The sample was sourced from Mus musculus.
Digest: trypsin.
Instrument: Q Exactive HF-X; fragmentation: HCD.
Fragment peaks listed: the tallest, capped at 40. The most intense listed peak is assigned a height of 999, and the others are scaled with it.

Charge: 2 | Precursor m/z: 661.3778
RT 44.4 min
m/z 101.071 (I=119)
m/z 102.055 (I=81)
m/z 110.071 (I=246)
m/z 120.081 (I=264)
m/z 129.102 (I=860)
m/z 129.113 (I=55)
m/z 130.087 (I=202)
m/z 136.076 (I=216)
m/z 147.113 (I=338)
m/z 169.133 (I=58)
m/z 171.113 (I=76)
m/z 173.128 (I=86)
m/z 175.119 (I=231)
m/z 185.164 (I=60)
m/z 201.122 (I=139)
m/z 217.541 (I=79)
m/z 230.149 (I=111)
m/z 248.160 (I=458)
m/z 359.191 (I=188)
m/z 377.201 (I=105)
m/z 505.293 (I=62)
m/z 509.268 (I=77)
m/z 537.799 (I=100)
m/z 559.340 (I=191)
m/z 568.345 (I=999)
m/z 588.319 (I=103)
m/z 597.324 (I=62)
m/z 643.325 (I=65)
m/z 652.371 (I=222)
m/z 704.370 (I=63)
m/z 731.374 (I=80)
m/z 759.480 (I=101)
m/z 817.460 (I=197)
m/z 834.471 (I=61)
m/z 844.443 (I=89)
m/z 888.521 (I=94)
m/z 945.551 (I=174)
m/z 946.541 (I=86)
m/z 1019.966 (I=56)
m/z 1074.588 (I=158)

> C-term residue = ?
It is lysine (K).

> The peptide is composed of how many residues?
Number of residues: 11.

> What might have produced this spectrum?
ADFRTLLKETK
ID confidence: 0.99

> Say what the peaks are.
* 102.055 = Imm-E
* 120.081 = Imm-F
* 129.102 = y1-H2O
* 129.113 = Imm-R
* 130.087 = y1-NH3
* 147.113 = y1
* 230.149 = y2-H2O
* 248.160 = y2
* 359.191 = y3-H2O
* 377.201 = y3
* 505.293 = y4
* 537.799 = b9(2+)
* 559.340 = y9-H2O(2+)
* 568.345 = y9(2+)
* 588.319 = b10(2+)
* 652.371 = precursor-H2O(2+)
* 704.370 = b6
* 817.460 = b7
* 945.551 = b8
* 1074.588 = b9

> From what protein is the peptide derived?
Transcription elongation regulator 1 (Tcerg1, Q8CGF7), residues 1019 to 1029.